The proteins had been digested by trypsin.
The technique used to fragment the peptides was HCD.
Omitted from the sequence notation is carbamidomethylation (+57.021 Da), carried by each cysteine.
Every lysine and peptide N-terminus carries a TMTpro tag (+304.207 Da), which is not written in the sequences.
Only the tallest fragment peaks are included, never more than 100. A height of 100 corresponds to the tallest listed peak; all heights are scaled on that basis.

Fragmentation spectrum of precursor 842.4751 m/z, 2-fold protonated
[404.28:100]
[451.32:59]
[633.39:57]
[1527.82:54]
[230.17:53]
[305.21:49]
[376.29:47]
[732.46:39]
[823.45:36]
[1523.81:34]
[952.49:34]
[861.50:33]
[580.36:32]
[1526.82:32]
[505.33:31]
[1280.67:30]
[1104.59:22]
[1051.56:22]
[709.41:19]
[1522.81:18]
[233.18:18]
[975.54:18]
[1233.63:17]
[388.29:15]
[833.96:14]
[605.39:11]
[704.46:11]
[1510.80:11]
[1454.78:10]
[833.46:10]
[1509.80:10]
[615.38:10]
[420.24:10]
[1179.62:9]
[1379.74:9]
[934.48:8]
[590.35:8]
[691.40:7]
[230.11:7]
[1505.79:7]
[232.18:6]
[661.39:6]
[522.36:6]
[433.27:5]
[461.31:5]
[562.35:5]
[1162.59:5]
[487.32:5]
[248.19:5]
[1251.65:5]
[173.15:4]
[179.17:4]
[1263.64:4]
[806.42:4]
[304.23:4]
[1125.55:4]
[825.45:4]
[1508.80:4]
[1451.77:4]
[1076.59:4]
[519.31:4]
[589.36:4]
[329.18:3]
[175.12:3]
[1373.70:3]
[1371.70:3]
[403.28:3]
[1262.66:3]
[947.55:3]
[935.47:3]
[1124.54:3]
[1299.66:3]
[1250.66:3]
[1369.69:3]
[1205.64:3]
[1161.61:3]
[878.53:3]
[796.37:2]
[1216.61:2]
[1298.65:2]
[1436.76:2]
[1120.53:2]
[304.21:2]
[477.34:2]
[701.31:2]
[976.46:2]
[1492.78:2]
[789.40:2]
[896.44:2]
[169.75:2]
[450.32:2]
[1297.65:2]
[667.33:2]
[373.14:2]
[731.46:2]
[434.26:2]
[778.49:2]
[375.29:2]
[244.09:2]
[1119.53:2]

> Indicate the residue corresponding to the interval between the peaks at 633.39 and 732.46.
Peak-to-peak difference 99.07; matches valine (V), residue mass 99.07.

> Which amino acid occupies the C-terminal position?
Lysine, symbol K.

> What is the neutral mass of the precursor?
1682.936 Da, found by subtracting 1.00728 from the m/z and multiplying the difference by 2.

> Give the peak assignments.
{"230.11": "internal-TQ", "244.09": "internal-EN", "305.21": "tag ion", "329.18": "internal-TQV", "373.14": "internal-ENE", "376.29": "a1", "404.28": "b1", "451.32": "y1", "477.34": "a2", "487.32": "b2-H2O", "505.33": "b2", "562.35": "y2-H2O", "580.36": "y2", "605.39": "a3", "615.38": "b3-H2O", "633.39": "b3", "691.40": "y3-H2O", "704.46": "a4", "709.41": "y3", "732.46": "b4", "806.42": "y4-NH3", "823.45": "y4", "833.46": "p-H2O^2+", "833.96": "p-NH3^2+", "861.50": "b5", "934.48": "y5-H2O", "935.47": "y5-NH3", "947.55": "a6", "952.49": "y5", "975.54": "b6", "1051.56": "y6", "1076.59": "a7", "1104.59": "b7", "1161.61": "y7-H2O", "1162.59": "y7-NH3", "1179.62": "y7", "1205.64": "a8", "1216.61": "b8-NH3", "1233.63": "b8", "1262.66": "y8-H2O", "1263.64": "y8-NH3", "1280.67": "y8"}

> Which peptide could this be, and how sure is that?
VTQVENEEK (99%)